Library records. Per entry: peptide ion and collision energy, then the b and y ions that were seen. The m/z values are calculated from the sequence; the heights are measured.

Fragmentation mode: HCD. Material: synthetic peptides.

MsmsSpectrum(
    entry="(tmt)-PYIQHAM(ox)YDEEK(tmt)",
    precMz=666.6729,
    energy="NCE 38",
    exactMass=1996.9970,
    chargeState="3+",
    mass_to_charge=[376.276, 434.748, 470.266, 490.286, 505.318, 543.784, 603.370, 625.315, 634.361, 682.829, 731.429, 747.350, 749.388, 868.488, 912.451, 939.525, 1059.487, 1130.524],
    relInt=[0.260, 0.640, 0.400, 0.300, 0.220, 0.150, 0.400, 0.020, 0.310, 0.040, 1.000, 0.010, 0.270, 0.110, 0.300, 0.030, 0.040, 0.030],
    annotation=["y1", "b5^2", "b6^2", "b2", "y2", "b7^2", "b3", "b8^2", "y3", "b9^2", "b4", "b10^2", "y4", "b5", "y5", "b6", "y6", "y7"]
)

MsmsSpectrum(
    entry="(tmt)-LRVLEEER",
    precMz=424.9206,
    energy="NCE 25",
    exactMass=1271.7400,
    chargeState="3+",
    mass_to_charge=[175.119, 250.181, 299.716, 304.162, 338.169, 343.254, 356.258, 420.779, 433.204, 485.300, 549.821, 562.247, 675.331, 774.399],
    relInt=[0.610, 0.120, 0.010, 0.170, 0.020, 0.020, 0.030, 0.120, 0.160, 0.340, 1.000, 0.250, 0.090, 0.050],
    annotation=["y1", "b2^2", "b3^2", "y2", "y5^2", "b1", "b4^2", "b5^2", "y3", "b6^2", "b7^2", "y4", "y5", "y6"]
)

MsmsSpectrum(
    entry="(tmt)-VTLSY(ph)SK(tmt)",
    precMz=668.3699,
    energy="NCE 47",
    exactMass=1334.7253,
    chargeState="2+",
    mass_to_charge=[329.239, 376.276, 430.286, 463.308, 543.370, 630.402, 706.337, 793.369, 873.432, 906.453, 960.464, 1007.501],
    relInt=[1.000, 0.390, 0.730, 0.360, 0.240, 0.230, 0.070, 0.120, 0.020, 0.050, 0.020, 0.050],
    annotation=["b1", "y1", "b2", "y2", "b3", "b4", "y3", "y4", "b5", "y5", "b6", "y6"]
)

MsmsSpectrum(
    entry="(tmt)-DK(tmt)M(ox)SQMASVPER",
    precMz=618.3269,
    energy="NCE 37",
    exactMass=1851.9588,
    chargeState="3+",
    mass_to_charge=[175.119, 304.162, 345.197, 351.731, 401.214, 425.249, 468.765, 500.283, 532.794, 587.315, 598.314, 633.833, 658.352, 677.349, 726.883, 754.892, 789.392, 839.931, 917.451, 1004.483],
    relInt=[1.000, 0.022, 0.261, 0.120, 0.283, 0.033, 0.065, 0.130, 0.163, 0.293, 0.174, 0.207, 0.326, 0.359, 0.098, 0.087, 0.283, 0.109, 0.207, 0.174],
    annotation=["y1", "y2", "b1", "b2^2", "y3", "b3^2", "b4^2", "y4", "b5^2", "y5", "b6^2", "b7^2", "y6", "b8^2", "b9^2", "y11^2", "y7", "b11^2", "y8", "y9"]
)

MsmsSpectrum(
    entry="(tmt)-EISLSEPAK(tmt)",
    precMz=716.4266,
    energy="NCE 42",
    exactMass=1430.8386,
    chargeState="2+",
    mass_to_charge=[359.213, 376.276, 447.313, 472.297, 544.366, 559.329, 672.413, 673.408, 759.445, 760.440, 873.524, 888.488, 960.556, 985.540, 1056.578, 1073.640],
    relInt=[1.000, 0.520, 0.080, 0.330, 0.950, 0.480, 0.200, 0.130, 0.220, 0.210, 0.040, 0.170, 0.080, 0.020, 0.020, 0.030],
    annotation=["b1", "y1", "y2", "b2", "y3", "b3", "b4", "y4", "b5", "y5", "y6", "b6", "y7", "b7", "b8", "y8"]
)

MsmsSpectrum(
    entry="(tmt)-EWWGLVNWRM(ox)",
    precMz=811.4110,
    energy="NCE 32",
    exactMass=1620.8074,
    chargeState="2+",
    mass_to_charge=[166.053, 359.213, 508.234, 545.292, 622.277, 721.345, 728.888, 731.371, 788.393, 891.451, 901.477, 1000.545, 1077.530, 1114.588, 1263.609, 1300.668],
    relInt=[0.090, 1.000, 0.030, 0.470, 0.080, 0.050, 0.650, 0.290, 0.230, 0.160, 0.360, 0.310, 0.100, 0.260, 0.090, 0.080],
    annotation=["y1", "b1", "y3", "b2", "y4", "y5", "b9^2", "b3", "b4", "y7", "b5", "b6", "y8", "b7", "y9", "b8"]
)

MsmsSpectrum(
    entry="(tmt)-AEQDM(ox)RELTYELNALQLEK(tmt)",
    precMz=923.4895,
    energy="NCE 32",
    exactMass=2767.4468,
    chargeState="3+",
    mass_to_charge=[301.207, 376.276, 430.250, 505.318, 553.261, 558.308, 609.803, 618.402, 660.327, 673.335, 741.858, 746.461, 806.380, 820.371, 859.545, 862.922, 919.943, 930.582, 955.462, 975.049, 1012.004, 1048.567, 1076.033, 1157.709, 1286.752, 1449.815, 1550.863, 1792.989],
    relInt=[0.254, 0.932, 0.237, 0.576, 0.017, 0.119, 0.017, 0.593, 0.017, 1.000, 0.017, 0.491, 0.136, 0.017, 0.322, 0.068, 0.153, 0.186, 0.102, 0.085, 0.034, 0.068, 0.034, 0.119, 0.068, 0.051, 0.034, 0.017],
    annotation=["b1", "y1", "b2", "y2", "b7^2", "b3", "b8^2", "y3", "b9^2", "b4", "b10^2", "y4", "b11^2", "b5", "y5", "b12^2", "b13^2", "y6", "b14^2", "y14^2", "b15^2", "y15^2", "b16^2", "y8", "y9", "y10", "y11", "y13"]
)

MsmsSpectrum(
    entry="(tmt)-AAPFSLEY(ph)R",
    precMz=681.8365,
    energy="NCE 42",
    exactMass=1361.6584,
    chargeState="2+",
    mass_to_charge=[175.119, 301.207, 372.244, 418.149, 469.297, 547.191, 616.366, 660.275, 703.398, 747.307, 816.482, 894.376, 945.524, 991.428, 1062.466],
    relInt=[0.460, 1.000, 0.780, 0.530, 0.050, 0.050, 0.130, 0.050, 0.210, 0.090, 0.040, 0.040, 0.040, 0.130, 0.050],
    annotation=["y1", "b1", "b2", "y2", "b3", "y3", "b4", "y4", "b5", "y5", "b6", "y6", "b7", "y7", "y8"]
)

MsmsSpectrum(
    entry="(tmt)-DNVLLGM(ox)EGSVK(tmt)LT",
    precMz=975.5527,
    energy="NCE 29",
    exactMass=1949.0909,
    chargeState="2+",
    mass_to_charge=[345.197, 459.240, 558.308, 590.407, 671.393, 689.476, 696.902, 776.508, 784.477, 833.529, 841.498, 859.482, 916.024, 962.572, 988.534, 1109.607, 1117.576, 1166.629, 1174.598, 1261.630, 1279.713, 1392.797, 1491.865, 1605.908],
    relInt=[0.490, 0.280, 0.680, 0.390, 1.000, 0.110, 0.020, 0.060, 0.920, 0.300, 0.220, 0.790, 0.990, 0.190, 0.080, 0.060, 0.110, 0.390, 0.020, 0.040, 0.210, 0.140, 0.030, 0.040],
    annotation=["b1", "b2", "b3", "y3", "b4", "y4", "y11^2", "y5", "b5", "y6", "b6", "b12^2", "b13^2", "y7", "b7", "y8", "b8", "y9", "b9", "b10", "y10", "y11", "y12", "y13"]
)

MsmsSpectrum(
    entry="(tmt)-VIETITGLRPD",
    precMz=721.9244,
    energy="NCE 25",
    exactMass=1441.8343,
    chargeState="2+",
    mass_to_charge=[231.098, 329.239, 387.199, 442.323, 557.304, 571.365, 606.879, 655.406, 658.352, 785.497, 872.484, 1001.526, 1114.610],
    relInt=[0.120, 0.290, 0.060, 0.090, 0.060, 0.160, 1.000, 0.210, 0.080, 0.110, 0.170, 0.090, 0.240],
    annotation=["y2", "b1", "y3", "b2", "y5", "b3", "b9^2", "b10^2", "y6", "b5", "y8", "y9", "y10"]
)